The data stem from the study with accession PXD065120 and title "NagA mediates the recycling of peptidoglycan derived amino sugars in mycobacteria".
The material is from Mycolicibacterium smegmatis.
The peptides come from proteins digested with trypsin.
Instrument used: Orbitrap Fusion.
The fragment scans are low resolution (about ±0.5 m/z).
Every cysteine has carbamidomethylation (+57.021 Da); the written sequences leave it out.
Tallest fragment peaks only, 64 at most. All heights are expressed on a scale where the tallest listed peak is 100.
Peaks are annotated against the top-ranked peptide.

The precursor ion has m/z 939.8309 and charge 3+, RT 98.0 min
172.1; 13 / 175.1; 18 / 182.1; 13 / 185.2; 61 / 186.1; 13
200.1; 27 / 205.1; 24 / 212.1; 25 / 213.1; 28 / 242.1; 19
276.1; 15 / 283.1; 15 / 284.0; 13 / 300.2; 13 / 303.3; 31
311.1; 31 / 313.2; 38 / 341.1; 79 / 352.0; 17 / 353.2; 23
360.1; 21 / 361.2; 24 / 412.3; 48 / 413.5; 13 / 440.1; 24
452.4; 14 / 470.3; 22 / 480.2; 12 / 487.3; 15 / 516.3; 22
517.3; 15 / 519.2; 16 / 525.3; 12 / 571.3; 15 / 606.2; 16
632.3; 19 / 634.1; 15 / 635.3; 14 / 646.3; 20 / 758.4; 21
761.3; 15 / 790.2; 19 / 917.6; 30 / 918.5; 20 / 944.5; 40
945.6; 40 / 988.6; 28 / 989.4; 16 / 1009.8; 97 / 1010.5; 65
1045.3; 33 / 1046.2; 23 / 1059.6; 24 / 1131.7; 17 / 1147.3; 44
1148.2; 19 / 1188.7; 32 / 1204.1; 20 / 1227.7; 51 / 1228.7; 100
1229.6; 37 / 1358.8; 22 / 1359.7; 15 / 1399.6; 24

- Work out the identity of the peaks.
  303.3 -> y2 +RK, 519.2 -> y4 +TD, 632.3 -> y5 +L, 917.6 -> y8 +GVE, 988.6 -> y9 +A, 1059.6 -> y10 +A, 1188.7 -> y11 +E, 1358.8 -> y13 +GL, 790.2 -> y15 2+ +GY, 1009.8 -> y19 2+, 1045.3 -> y20 2+ +A, 1147.3 -> y22 2+ +GF, 213.1 -> b2 +VL, 341.1 -> b3 +Q, 412.3 -> b4 +A, 525.3 -> b5 +I, 185.2 -> a2, 313.2 -> a3, 761.3 -> y6 or y14 2+, 413.5 -> b4 isotope, 918.5 -> y8 isotope, 989.4 -> y9 isotope

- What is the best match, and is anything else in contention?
  VLQAIGFAPNVEGYGLEAAGVELTDRK [0.99]

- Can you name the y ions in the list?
  y2, y4, y5, y8, y9, y10, y11, y13, y15, y19, y20 and y22.

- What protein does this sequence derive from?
  Dihydrolipoyl dehydrogenase (lpd, I7FX95), residues 263 to 289.

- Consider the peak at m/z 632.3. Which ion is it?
  The identity of the m/z 632.3 peak is y5: the last 5 residues (LTDRK), charge 1+.

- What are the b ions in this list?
  b2, b3, b4 and b5.